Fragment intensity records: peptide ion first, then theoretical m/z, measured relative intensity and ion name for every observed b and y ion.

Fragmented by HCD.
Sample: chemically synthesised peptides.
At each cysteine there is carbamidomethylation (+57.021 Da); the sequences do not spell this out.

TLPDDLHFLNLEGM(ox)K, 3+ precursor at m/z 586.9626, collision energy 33
1) (147.113 28) y1
2) (215.139 77) b2
3) (294.148 15) y2
4) (351.170 49) y3
5) (480.212 22) y4
6) (552.779 22) y9(2+)
7) (593.296 19) y5
8) (609.321 10) y10(2+)
9) (666.834 16) y11(2+)
10) (707.339 36) y6
11) (724.348 28) y12(2+)
12) (733.370 2) b13(2+)
13) (772.874 100) y13(2+)
14) (820.423 37) y7
15) (967.492 42) y8
16) (1104.551 23) y9

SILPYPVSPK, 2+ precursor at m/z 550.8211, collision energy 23
1) (201.123 46) b2
2) (314.207 23) b3
3) (331.198 1) y3
4) (345.695 1) y6(2+)
5) (394.221 35) y7(2+)
6) (450.763 54) y8(2+)
7) (527.319 9) y5
8) (690.382 4) y6
9) (787.435 100) y7
10) (900.519 19) y8

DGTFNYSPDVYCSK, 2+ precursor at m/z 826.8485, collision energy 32
1) (147.113 7) y1
2) (173.056 7) b2
3) (234.145 18) y2
4) (274.103 41) b3
5) (394.175 57) y3
6) (421.172 3) b4
7) (434.697 4) y7(2+)
8) (535.215 4) b5
9) (557.239 67) y4
10) (656.307 29) y5
11) (698.278 9) b6
12) (771.334 9) y6
13) (785.310 2) b7
14) (868.387 100) y7
15) (955.419 92) y8
16) (1118.482 35) y9
17) (1232.525 28) y10
18) (1379.594 6) y11

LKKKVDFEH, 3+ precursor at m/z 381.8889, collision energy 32
1) (156.077 100) y1
2) (242.186 2) b2
3) (285.119 11) y2
4) (387.693 4) y6(2+)
5) (432.188 16) y3
6) (451.740 11) y7(2+)
7) (515.788 12) y8(2+)
8) (547.215 23) y4
9) (646.283 20) y5
10) (774.378 27) y6
11) (902.473 8) y7

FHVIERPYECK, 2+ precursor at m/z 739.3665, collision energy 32
1) (147.113 3) y1
2) (285.135 100) b2
3) (307.143 14) y2
4) (384.203 37) b3
5) (436.186 1) y3
6) (497.287 2) b4
7) (597.303 3) y9(2+)
8) (626.330 2) b5
9) (665.832 26) y10(2+)
10) (696.302 8) y5
11) (782.431 4) b6
12) (852.403 7) y6
13) (981.446 14) y7
14) (1042.547 2) b8
15) (1094.530 50) y8
16) (1171.589 9) b9
17) (1193.598 68) y9
18) (1331.620 1) b10

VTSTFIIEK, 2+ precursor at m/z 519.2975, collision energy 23
1) (147.113 2) y1
2) (201.123 44) b2
3) (276.155 2) y2
4) (389.239 3) y3
5) (419.239 2) y7(2+)
6) (469.763 5) y8(2+)
7) (502.324 3) y4
8) (649.392 8) y5
9) (750.440 9) y6
10) (837.472 100) y7
11) (938.519 33) y8

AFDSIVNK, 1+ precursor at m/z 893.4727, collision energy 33
1) (147.113 18) y1
2) (219.113 55) b2
3) (261.156 73) y2
4) (334.140 52) b3
5) (360.224 67) y3
6) (421.172 100) b4
7) (473.308 11) y4
8) (534.256 18) b5
9) (560.340 15) y5
10) (633.324 6) b6
11) (675.367 7) y6

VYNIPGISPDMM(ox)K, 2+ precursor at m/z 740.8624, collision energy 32
1) (263.139 45) b2
2) (294.148 3) y2
3) (377.182 100) b3
4) (419.196 2) y7(2+)
5) (425.189 6) y3
6) (490.266 7) b4
7) (496.233 9) y9(2+)
8) (637.268 24) y5
9) (724.300 15) y6
10) (837.384 2) y7
11) (894.406 7) y8
12) (991.459 94) y9
13) (1104.543 3) y10
14) (1218.586 2) y11

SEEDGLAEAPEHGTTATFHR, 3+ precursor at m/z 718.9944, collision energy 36
1) (175.119 44) y1
2) (217.082 100) b2
3) (312.178 12) y2
4) (346.124 10) b3
5) (459.246 9) y3
6) (461.151 8) b4
7) (514.257 74) y9(2+)
8) (560.294 15) y4
9) (578.778 7) y10(2+)
10) (627.305 75) y11(2+)
11) (631.331 14) y5
12) (662.823 44) y12(2+)
13) (727.345 7) y13(2+)
14) (732.379 21) y6
15) (762.863 27) y14(2+)
16) (819.405 8) y15(2+)
17) (833.426 23) y7
18) (847.916 11) y16(2+)
19) (890.448 98) y8
20) (905.429 6) y17(2+)
21) (1027.507 36) y9
22) (1156.549 16) y10
23) (1253.602 75) y11
24) (1324.639 16) y12
25) (1453.682 11) y13
26) (1524.719 6) y14

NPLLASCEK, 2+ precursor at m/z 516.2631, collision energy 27
1) (147.113 4) y1
2) (212.103 21) b2
3) (276.155 3) y2
4) (325.187 42) b3
5) (410.715 2) y7(2+)
6) (436.186 8) y3
7) (438.271 11) b4
8) (459.242 61) y8(2+)
9) (509.308 3) b5
10) (523.218 40) y4
11) (594.255 97) y5
12) (707.339 100) y6
13) (820.423 33) y7
14) (917.476 3) y8

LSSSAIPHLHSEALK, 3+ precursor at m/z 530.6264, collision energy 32
1) (147.113 13) y1
2) (201.123 27) b2
3) (260.197 4) y2
4) (331.234 4) y3
5) (446.225 6) b5
6) (460.277 2) y4
7) (467.759 16) y8(2+)
8) (516.285 100) y9(2+)
9) (547.309 8) y5
10) (572.827 10) y10(2+)
11) (608.346 8) y11(2+)
12) (651.862 17) y12(2+)
13) (684.367 17) y6
14) (695.378 31) y13(2+)
15) (738.894 34) y14(2+)
16) (797.452 17) y7
17) (934.510 8) y8
18) (1031.563 100) y9
19) (1144.647 2) y10
20) (1215.684 2) y11
21) (1330.675 2) b13